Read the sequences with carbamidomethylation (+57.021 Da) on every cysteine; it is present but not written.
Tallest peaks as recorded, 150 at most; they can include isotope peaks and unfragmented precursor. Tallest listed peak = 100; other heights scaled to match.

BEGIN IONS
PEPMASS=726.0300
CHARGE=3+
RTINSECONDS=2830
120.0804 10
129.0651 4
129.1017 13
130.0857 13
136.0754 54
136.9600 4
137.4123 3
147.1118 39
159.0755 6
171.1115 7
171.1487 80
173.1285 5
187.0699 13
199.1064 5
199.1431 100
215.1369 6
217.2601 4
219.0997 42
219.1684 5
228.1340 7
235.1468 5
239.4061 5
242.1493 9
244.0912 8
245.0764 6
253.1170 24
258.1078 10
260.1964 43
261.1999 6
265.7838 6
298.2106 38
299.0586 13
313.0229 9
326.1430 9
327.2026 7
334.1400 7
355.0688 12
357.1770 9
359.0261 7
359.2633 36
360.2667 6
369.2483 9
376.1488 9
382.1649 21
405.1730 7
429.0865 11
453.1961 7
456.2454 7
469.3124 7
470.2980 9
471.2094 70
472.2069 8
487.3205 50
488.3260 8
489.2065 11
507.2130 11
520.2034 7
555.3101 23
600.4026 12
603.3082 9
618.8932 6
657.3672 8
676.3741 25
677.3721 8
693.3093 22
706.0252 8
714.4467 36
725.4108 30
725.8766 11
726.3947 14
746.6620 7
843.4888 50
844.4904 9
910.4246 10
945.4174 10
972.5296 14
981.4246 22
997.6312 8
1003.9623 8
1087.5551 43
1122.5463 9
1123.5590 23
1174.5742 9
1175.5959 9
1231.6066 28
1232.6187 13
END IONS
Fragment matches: y1+ 147.1118, y2+ 260.1964, y3+ 359.2633, y4+ 487.3205, y5+ 600.4026, y6+ 714.4467, y7+ 843.4888, y8+ 972.5296, y9+ 1087.5551, y11+ 1231.6066, b2+ 199.1431, b3+ 298.2106, b4+ 369.2483, b6+ 555.3101, y1-H2O+ 129.1017, y1-NH3+ 130.0857, y4-H2O+ 469.3124, y4-NH3+ 470.2980, a2+ 171.1487, int AG 129.0651, int GE-CO 159.0755, int VA 171.1115, int GE 187.0699, int NI 228.1340, int IQ 242.1493, int DQ 244.0912, int DE 245.0764, int AGE 258.1078, int VVAG 327.2026, int GEF 334.1400, int ENI 357.1770, int AGEF 405.1730, int EFDQ 520.2034, F immonium 120.0804, y2+ M+1 261.1999, y3+ M+1 360.2667, y4+ M+1 488.3260, y7+ M+1 844.4904, y11+ M+1 1232.6187
Peptide: VVVAGEFDQGSDEENIQVLK (0.99)
Chemical formula: C94H150N24O35
Calculated monoisotopic mass: 2175.0695 Da
Precursor mass error: -0.6 ppm
Measured neutral mass: 2175.068 Da
Stretches of unproven order: G5-E6, F7-Q9, G10-S11

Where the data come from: The biological material was derived from Homo sapiens. The technique used to fragment the peptides was HCD.